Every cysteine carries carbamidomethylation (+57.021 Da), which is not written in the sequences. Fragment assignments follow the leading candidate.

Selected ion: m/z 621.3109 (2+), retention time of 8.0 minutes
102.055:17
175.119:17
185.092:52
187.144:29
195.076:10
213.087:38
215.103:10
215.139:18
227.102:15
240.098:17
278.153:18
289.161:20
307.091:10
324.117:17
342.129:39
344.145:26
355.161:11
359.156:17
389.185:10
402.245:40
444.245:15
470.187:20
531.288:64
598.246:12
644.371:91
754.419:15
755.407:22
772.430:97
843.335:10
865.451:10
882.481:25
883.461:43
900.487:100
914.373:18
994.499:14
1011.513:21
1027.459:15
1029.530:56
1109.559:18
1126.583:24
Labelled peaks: 175.119 (y1 +R); 289.161 (y2 +N); 402.245 (y3 +L); 531.288 (y4 +E); 644.371 (y5 +L); 772.430 (y6 +Q); 900.487 (y7 +Q); 1029.530 (y8 +E); 1126.583 (y9 +P); 213.087 (b2 +DP); 342.129 (b3 +E); 470.187 (b4 +Q); 598.246 (b5 +Q); 754.419 (y6-H2O); 755.407 (y6-NH3); 882.481 (y7-H2O); 883.461 (y7-NH3); 1011.513 (y8-H2O); 1109.559 (y9-NH3); 195.076 (b2-H2O); 324.117 (b3-H2O); 185.092 (a2); 227.102 (int(PE)); 355.161 (int(PEQ)); 102.055 (imm(E))
Hits: {"DPEQQLELNR": "very strong"}
Monoisotopic mass: 1240.6048 Da
Observed mass: 1240.607 Da

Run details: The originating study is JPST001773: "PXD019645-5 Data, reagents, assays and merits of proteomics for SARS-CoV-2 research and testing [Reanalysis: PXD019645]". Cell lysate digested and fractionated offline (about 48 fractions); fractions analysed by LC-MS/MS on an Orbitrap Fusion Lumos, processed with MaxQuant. Protein digestion was performed with trypsin. Recorded on Orbitrap Fusion Lumos.